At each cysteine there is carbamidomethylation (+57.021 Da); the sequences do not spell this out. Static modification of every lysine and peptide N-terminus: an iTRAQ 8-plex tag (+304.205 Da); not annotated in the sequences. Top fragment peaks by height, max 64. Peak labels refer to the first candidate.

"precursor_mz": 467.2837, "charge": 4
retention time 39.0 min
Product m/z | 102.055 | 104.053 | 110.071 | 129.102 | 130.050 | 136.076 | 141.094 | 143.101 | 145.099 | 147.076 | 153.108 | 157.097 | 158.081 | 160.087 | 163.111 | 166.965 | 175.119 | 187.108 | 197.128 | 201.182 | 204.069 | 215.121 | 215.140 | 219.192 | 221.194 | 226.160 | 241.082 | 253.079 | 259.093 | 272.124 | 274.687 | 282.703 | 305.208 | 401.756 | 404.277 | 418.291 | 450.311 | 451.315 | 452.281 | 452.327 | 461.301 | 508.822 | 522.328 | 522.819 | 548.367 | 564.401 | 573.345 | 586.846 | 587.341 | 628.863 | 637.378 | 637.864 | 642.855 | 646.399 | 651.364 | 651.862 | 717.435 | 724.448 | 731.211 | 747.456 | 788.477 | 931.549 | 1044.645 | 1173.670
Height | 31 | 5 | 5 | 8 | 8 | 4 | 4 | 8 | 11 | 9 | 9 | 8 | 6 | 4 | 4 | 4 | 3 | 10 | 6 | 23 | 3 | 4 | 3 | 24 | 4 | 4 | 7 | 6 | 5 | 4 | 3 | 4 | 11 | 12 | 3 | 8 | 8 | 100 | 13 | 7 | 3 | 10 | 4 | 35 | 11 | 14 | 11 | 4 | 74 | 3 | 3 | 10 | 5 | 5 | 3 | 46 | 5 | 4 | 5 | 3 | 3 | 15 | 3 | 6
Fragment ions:
y1	451.315
y1^2	226.160
y2	564.401
y2^2	282.703
b1	418.291
b4^2	401.756
b5	931.549
b6	1044.645
b6^2	522.819
b7	1173.670
b7^2	587.341
b8^2	651.862
y8-H2O^2	637.864
b8-H2O^2	642.855
EE-H2O internal	241.082
EE internal	259.093
imm E	102.055
Sequence: IRVEEIEEIK (confidence 99%)
Modifications: only the fixed ones
Monoisotopic mass: 1865.1083 Da
Mass error: -1.4 ppm
Intensity explained: 55%
Bond coverage: 7 of 9
Species: Penaeus vannamei

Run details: Taxon: Penaeus vannamei. Digest: trypsin. Measurements were performed with Q Exactive HF as the instrument.